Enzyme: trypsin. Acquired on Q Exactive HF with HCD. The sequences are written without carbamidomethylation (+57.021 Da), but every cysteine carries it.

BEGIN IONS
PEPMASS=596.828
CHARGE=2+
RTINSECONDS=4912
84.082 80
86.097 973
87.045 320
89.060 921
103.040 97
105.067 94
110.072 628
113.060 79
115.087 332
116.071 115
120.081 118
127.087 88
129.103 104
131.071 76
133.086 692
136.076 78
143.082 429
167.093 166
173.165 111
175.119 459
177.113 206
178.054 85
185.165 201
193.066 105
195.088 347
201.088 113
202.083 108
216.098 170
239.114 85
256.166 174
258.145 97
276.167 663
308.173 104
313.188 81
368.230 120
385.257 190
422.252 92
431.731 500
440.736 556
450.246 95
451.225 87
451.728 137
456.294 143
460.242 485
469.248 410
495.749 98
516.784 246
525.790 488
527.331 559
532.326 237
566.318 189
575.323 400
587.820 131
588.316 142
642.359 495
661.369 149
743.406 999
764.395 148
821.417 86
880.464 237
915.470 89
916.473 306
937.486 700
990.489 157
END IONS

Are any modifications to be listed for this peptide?
Yes; carbamylation on the N-terminus.

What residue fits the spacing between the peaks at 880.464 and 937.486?
The gap is 57.022, which matches glycine (G), residue mass 57.021.

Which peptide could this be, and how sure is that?
[Carbamyl]-VIGHTDAAPIR
Assignment confidence: strong, 90%

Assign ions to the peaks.
743.406 (y7), 86.097 (Imm-L/I), 937.486 (y9), 110.072 (Imm-H), 527.331 (y5), 440.736 (y8^2), 431.731 (y8-H2O^2), 642.359 (y6), 525.790 (y10^2), 460.242 (y9-H2O^2), 175.119 (y1), 143.082 (b1), 469.248 (y9^2), 195.088 (int GH), 115.087 (a1), 516.784 (y10-H2O^2), 880.464 (y8), 385.257 (y3), 256.166 (b2), 167.093 (int GH-CO), 456.294 (y4), 588.316 (p-NH3^2), 587.820 (p-H2O^2), 368.230 (y3-NH3), 308.173 (int IGH), 450.246 (b4), 422.252 (a4), 239.114 (int HT), 313.188 (b3)

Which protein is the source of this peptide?
OmpA-like domain-containing protein (NITINOP_1633, A0A0S4KTJ3), residues 171 to 181.